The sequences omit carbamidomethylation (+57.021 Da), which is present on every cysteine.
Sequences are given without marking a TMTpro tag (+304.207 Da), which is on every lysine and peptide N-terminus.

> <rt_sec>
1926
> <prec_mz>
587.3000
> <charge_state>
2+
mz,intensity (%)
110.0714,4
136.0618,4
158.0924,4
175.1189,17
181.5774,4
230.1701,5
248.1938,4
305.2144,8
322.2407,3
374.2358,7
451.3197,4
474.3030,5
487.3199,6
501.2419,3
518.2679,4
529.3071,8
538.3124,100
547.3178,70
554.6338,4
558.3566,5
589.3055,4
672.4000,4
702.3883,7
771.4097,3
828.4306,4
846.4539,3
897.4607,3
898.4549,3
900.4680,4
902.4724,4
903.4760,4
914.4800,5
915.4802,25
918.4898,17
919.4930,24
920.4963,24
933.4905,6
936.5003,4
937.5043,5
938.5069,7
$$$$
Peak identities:
y(1)-NH3 158.0924
y(1) 175.1189
intact tag 305.2144
b(2)-H3PO4 487.3199
y(4)-NH3 501.2419
y(4) 518.2679
precursor-H3PO4 2+ 538.3124
b(3)-H3PO4 558.3566
y(5) 589.3055
b(4)-H3PO4 672.4000
y(6) 702.3883
Peptide matches:
* S(+79.97)LANQTR (0.99)
PTMs: phosphorylation on S1
Elemental formula: C39[13C]7H82N13[15N]2O18P
Matched intensity: 38%
Cleavages seen: 4 of 6
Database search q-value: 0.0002
From protein: Palmitoyltransferase ZDHHC5 (Zdhhc5, Q8VDZ4)
Position in protein: 458-464
Species: Mus musculus
Precursor neutral mass: 1172.585 Da
Residues whose order the peaks leave open: N4-T6

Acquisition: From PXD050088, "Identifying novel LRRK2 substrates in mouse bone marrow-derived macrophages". Sample origin: Mus musculus. Proteolysis was carried out with trypsin. MS instrument: Orbitrap Eclipse | fragmentation: HCD.